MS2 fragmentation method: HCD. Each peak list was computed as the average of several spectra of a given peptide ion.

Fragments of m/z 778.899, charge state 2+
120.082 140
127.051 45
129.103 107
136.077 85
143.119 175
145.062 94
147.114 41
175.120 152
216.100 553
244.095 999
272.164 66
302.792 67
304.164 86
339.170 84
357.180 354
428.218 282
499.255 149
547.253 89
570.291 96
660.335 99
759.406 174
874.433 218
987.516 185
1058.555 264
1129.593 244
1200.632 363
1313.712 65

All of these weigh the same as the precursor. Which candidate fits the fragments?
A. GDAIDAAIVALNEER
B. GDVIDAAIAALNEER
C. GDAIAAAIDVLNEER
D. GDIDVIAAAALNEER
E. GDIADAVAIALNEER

Result: C, GDAIAAAIDVLNEER.

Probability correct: 0.99
Peak annotations: y1 = 175.12, y2 = 304.16, y4 = 547.25, y5 = 660.34, y6 = 759.41, y7 = 874.43, y8 = 987.52, y9 = 1058.56, y10 = 1129.59, y11 = 1200.63, y12 = 1313.71, b3 = 244.10, b4 = 357.18, b5 = 428.22, b6 = 499.26, b7 = 570.29, b4-H2O = 339.17, a2 = 145.06, a3 = 216.10